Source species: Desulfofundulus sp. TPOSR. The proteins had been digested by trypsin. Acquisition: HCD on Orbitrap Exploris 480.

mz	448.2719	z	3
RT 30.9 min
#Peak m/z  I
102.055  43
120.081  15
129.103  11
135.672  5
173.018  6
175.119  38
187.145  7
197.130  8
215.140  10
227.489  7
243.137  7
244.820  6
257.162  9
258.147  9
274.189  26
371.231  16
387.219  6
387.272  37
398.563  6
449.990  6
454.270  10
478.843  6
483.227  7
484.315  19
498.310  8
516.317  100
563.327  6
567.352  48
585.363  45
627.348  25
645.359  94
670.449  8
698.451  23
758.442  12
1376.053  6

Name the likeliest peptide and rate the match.
KEILTLEEIVR [confident]

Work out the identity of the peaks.
175.119 → y1+
274.189 → y2+
387.272 → y3+
516.317 → y4+
645.359 → y5+
758.442 → y6+
258.147 → b2+
371.231 → b3+
484.315 → b4+
585.363 → b5+
698.451 → b6+
257.162 → y2-NH3+
498.310 → y4-H2O+
627.348 → y5-H2O+
567.352 → b5-H2O+
670.449 → a6+
187.145 → int LT-CO
197.130 → int LT-H2O
215.140 → int LT
243.137 → int EI
102.055 → E immonium

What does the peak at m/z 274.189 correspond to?
Peak m/z 274.189 -> y2+: the last 2 residues (VR), charge 1+.

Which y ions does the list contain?
y1, y2, y3, y4, y5 and y6.